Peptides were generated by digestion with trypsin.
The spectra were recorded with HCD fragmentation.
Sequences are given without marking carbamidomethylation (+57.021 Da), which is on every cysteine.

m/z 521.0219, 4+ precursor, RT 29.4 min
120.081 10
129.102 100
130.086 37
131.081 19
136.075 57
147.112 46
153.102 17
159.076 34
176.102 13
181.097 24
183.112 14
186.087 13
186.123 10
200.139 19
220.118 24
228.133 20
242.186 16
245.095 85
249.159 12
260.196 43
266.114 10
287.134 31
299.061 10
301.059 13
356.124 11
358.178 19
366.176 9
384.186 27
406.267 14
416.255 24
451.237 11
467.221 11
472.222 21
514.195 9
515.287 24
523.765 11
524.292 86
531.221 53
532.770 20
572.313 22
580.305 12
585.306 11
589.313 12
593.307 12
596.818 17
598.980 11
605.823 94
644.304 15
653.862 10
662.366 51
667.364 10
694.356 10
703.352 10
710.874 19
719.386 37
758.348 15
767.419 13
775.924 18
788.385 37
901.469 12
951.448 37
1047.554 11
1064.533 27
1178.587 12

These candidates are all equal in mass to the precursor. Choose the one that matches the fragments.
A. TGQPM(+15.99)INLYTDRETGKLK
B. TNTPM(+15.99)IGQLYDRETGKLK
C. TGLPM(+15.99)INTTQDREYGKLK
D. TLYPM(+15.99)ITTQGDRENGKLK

Answer A: TGQPM(+15.99)INLYTDRETGKLK. The matched b and y ions number 15 for A, 3 for B, 3 for C and 2 for D.

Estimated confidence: very high, 99%
Marked peaks:
129.102: y1-H2O
130.086: y1-NH3
131.081: a2
136.075: Imm-Y
147.112: y1
159.076: b2
186.087: internal-GQ
186.123: internal-GK
200.139: internal-IN-CO
228.133: internal-IN
242.186: y2-H2O
245.095: internal-PM(+15.99)
260.196: y2
287.134: b3
358.178: internal-PM(+15.99)I
366.176: b4-H2O
384.186: b4
416.255: y7^2+
467.221: b5-CH4SO
472.222: internal-PM(+15.99)IN
514.195: b5-NH3
515.287: y9-H2O^2+
524.292: y9^2+
531.221: b5
580.305: b6-CH4SO
585.306: internal-PM(+15.99)INL
596.818: y10-H2O^2+
598.980: y15^3+
605.823: y10^2+
644.304: b6
662.366: y11^2+
694.356: precursor^3+
710.874: y12-NH3^2+
719.386: y12^2+
758.348: b7
767.419: y13-NH3^2+
775.924: y13^2+